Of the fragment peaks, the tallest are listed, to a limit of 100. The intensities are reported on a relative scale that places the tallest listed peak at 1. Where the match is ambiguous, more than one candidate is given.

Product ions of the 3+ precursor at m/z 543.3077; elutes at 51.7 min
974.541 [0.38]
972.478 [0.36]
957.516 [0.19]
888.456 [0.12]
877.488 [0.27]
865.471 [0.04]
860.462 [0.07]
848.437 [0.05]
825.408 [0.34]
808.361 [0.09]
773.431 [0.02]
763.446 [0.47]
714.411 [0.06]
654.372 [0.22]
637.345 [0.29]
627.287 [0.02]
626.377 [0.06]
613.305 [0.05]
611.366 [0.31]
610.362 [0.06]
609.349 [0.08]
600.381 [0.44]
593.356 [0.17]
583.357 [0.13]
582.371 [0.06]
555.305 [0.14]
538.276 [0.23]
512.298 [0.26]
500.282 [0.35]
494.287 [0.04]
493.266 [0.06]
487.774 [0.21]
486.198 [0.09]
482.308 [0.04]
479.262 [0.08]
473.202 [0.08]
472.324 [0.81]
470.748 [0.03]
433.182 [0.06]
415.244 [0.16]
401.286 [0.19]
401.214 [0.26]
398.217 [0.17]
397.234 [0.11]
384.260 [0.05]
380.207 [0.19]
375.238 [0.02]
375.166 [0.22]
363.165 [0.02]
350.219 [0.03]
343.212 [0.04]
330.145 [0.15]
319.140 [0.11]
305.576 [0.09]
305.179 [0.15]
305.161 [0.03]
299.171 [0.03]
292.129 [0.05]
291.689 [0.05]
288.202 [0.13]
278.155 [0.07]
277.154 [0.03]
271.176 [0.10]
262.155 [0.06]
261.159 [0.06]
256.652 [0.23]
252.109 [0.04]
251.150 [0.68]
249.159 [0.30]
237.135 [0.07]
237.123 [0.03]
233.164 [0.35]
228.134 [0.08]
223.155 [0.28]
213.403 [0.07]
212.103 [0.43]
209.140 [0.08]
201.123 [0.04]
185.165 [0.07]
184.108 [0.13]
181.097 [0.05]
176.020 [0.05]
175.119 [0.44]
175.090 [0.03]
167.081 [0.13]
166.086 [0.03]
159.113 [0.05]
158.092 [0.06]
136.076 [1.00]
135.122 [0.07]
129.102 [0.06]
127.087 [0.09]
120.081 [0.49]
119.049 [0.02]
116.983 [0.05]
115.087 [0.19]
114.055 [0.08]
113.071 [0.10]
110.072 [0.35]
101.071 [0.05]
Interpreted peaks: y1 +R at 175.119 | y2 +L at 288.202 | y3 +L at 401.286 | y4 +A at 472.324 | y5 +Q at 600.381 | y6 +Y at 763.446 | y7 +N at 877.488 | y8 +P at 974.541 | y8²⁺ at 487.774 | b2 +HL at 251.150 | b3 +F at 398.217 | b4 +R(+0.98) at 555.305 | b4²⁺ at 278.155 | b5 +V at 654.372 | b7 +PN at 865.471 | y1-NH3 at 158.092 | y2-NH3 at 271.176 | y3-NH3 at 384.260 | y5-NH3 at 583.357 | y7-NH3 at 860.462 | y8-NH3 at 957.516 | y8-NH3²⁺ at 479.262 | b3-H2O at 380.207 | b4-NH3 at 538.276 | b5-NH3 at 637.345 | b7-NH3 at 848.437 | a2 at 223.155 | a5 at 626.377 | int. PN-CO at 184.108 | int. PN at 212.103 | int. LF-CO at 233.164 | int. LF at 261.159 | int. YQ at 292.129 | int. FR(+0.98) at 305.161 | int. YQA at 363.165 | int. PNY at 375.166 | Q immonium at 101.071 | H immonium at 110.072 | F immonium at 120.081 | Y immonium at 136.076
Peptide call: HLFR(+0.98)VPNYQALLR, 90%
Molecular formula: C76H118N22O18 | Theoretical neutral mass: 1626.8994 Da | Mass error: +1.1 ppm | Bond coverage: 11 of 12 | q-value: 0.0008 | Protein's organism: Mus musculus | Order taken from the database: H1-L2

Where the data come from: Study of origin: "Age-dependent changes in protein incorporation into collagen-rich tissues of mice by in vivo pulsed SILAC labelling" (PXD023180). Derived from Mus musculus. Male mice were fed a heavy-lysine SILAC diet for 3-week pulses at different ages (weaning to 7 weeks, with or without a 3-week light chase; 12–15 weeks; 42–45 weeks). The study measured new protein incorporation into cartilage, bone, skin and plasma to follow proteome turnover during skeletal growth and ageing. Sample conditions: treatment: pulsed SILAC heavy lysine diet. Proteins were subjected to digestion with trypsin. Fragmentation by HCD.